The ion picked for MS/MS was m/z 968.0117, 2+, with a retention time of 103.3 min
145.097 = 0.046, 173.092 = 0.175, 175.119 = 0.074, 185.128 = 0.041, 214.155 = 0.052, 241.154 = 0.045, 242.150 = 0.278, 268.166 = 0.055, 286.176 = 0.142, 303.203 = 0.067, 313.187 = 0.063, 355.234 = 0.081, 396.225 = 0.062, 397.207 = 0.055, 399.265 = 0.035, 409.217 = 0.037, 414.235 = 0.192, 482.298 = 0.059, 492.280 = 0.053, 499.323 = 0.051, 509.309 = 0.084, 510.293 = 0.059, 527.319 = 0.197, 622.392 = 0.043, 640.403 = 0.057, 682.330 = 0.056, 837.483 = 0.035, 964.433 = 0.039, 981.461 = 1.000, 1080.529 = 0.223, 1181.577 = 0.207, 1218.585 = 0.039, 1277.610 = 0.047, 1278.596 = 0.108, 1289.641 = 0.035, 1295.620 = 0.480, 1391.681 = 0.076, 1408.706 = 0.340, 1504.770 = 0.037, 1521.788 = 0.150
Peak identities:
y8	981.461
y11	1295.620
y12	1408.706
internal LQ	242.150
y9	1080.529
y10	1181.577
b5	527.319
b4	414.235
b2	173.092
y13	1521.788
b3	286.176
y11-NH3	1278.596
b5-H2O	509.309
internal LQL	355.234
y12-NH3	1391.681
y1	175.119
internal ALQ	313.187
b4-H2O	396.225
b5-NH3	510.293
b6	640.403
y5	682.330
b4-NH3	397.207
b3-H2O	268.166
internal LQ-CO	214.155
a5	499.323
y11-H2O	1277.610
a2	145.097
b6-H2O	622.392
internal AL	185.128
y8-NH3	964.433
y3	409.217
y13-NH3	1504.770
b8-H2O	837.483
Likeliest peptide: TALQLLNTVPAMSWYAR [0.99]
Mods: none
Formula: C88H139N23O24S
Precursor mass error: +0.2 ppm
Share of listed intensity explained: 93%
Cleavages seen: 11 of 16
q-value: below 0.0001
Source protein: arsenite-transporting ATPase (MXAN_4294, Q1D4F4)
Protein positions: 143-159

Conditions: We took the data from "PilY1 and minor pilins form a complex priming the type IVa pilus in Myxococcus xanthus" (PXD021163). Taxonomy: Myxococcus xanthus DK 1622. Conditions of this sample: strain: DK1622 derivative. Digestion protease: trypsin. The data come from Q Exactive.